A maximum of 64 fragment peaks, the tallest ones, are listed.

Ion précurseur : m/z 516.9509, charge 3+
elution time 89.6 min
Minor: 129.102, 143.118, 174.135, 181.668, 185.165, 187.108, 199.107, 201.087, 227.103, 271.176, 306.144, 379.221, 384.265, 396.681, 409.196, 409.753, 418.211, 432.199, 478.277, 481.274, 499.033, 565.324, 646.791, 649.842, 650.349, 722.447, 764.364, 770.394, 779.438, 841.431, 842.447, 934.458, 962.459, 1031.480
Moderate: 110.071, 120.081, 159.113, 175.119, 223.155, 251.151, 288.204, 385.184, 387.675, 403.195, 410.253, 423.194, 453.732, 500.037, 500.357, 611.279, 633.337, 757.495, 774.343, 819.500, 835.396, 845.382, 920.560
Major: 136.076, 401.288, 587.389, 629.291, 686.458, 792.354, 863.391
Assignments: {"110.071": "imm(H)", "120.081": "imm(F)", "175.119": "y1", "223.155": "a2", "251.151": "b2", "633.337": "y5", "649.842": "y12^2", "650.349": "y12^2 13C", "770.394": "y6", "779.438": "b8", "841.431": "y7"}
Peptide: HLVGTSLAHPFVDR, probability 0.90
Formula: C70H109N21O19
Theoretical neutral mass: 1547.8209 Da
Error: +6.5 ppm
Explained intensity: 12%
Cleavages seen: 5 of 13
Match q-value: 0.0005
Organism: Mycobacterium tuberculosis

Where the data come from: The sample was taken from Mycobacterium tuberculosis H37Rv. The peptides result from digestion with trypsin. Recorded on Orbitrap Eclipse.